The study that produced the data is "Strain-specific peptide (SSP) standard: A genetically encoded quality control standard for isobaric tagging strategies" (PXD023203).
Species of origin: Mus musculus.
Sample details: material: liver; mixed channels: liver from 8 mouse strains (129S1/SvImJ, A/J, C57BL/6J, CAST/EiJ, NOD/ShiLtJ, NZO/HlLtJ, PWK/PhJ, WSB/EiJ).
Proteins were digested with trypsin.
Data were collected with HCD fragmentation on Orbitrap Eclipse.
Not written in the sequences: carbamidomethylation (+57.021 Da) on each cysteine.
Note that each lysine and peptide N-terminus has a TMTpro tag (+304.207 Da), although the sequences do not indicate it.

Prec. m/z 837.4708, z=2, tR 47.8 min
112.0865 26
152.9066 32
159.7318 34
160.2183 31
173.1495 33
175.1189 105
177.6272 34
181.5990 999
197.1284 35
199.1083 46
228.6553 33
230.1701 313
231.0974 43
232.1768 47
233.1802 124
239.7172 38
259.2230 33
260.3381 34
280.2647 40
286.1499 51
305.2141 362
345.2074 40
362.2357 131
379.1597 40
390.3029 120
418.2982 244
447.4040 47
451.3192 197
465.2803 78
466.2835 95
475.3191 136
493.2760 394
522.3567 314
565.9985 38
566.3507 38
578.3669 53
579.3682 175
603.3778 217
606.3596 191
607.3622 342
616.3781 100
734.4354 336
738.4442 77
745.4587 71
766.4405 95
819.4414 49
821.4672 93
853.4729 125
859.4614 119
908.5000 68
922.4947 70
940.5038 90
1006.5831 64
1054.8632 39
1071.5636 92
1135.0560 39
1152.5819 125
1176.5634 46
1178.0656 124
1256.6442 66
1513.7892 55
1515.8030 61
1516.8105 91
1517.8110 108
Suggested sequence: LGQYSSPDAK (firm, 99%)
Monoisotopic mass: 1672.9281 Da | Precursor mass error: -0.6 ppm | Cleavages seen: 8 of 9 | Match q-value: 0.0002 | Neutral mass: 1672.927 Da | Order not fixed by the main ion series: P7-D8
Fragment ions: 305.2141 [cleaved tag]; 379.1597 [int QYS]; 390.3029 [a1]; 418.2982 [b1]; 451.3192 [y1]; 475.3191 [b2]; 522.3567 [y2]; 603.3778 [b3]; 734.4354 [y4]; 738.4442 [a4]; 766.4405 [b4]; 821.4672 [y5]; 853.4729 [b5]; 908.5000 [y6]; 922.4947 [b6-H2O]; 940.5038 [b6]; 1071.5636 [y7]; 1152.5819 [b8]; 1256.6442 [y9]